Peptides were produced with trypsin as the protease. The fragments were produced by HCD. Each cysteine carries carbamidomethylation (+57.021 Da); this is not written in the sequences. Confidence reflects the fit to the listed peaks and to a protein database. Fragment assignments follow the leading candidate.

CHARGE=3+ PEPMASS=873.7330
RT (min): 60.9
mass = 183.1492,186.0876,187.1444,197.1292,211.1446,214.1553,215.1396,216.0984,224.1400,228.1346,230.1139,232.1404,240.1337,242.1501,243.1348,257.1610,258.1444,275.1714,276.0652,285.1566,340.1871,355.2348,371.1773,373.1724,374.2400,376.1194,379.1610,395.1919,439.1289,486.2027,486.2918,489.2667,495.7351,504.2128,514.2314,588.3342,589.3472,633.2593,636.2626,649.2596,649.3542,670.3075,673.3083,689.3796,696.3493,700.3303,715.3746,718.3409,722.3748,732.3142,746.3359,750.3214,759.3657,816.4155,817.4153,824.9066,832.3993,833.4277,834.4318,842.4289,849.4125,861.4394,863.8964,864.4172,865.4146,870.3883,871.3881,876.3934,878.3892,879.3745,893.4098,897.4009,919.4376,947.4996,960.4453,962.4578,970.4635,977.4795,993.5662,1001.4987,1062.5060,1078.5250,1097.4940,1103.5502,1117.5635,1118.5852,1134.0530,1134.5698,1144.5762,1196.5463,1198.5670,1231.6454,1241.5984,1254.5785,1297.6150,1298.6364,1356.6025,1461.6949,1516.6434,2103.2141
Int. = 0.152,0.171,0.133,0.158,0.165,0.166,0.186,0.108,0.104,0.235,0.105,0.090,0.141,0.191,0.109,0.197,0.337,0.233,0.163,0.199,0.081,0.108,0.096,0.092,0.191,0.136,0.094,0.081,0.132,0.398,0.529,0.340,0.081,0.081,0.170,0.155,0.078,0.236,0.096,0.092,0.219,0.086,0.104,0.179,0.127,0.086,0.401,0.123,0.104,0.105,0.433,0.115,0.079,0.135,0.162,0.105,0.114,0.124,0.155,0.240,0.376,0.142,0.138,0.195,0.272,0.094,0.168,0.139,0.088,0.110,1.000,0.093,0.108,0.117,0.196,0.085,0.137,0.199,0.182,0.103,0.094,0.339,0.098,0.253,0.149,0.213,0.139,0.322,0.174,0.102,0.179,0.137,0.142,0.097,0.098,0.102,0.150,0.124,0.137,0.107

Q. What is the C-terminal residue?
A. K (lysine).

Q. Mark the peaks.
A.
240.13  b2-H2O
257.16  y2-H2O
258.14  b2
275.17  y2
371.18  int PLC
373.17  b3
374.24  y3
376.12  int EDM
439.13  int CDY
486.20  b4-H2O
489.27  y4
495.74  b8^2
504.21  b4
588.33  y5
633.26  b5
670.31  y11-NH3^2
689.38  y6
718.34  a6
746.34  b6
750.32  y12-NH3^2
832.40  y7-NH3
849.41  y7
863.90  y14^2
865.41  a7
876.39  b7-NH3
893.41  b7
960.45  y8-NH3
977.48  y8
1078.53  y9
1103.55  b9
1241.60  y10
1356.60  y11
1516.64  y12

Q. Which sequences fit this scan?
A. KEDMEIFPLCDYTQCTVDVQK
How sure: 99%

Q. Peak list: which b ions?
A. b2, b3, b4, b5, b6, b7, b8 and b9.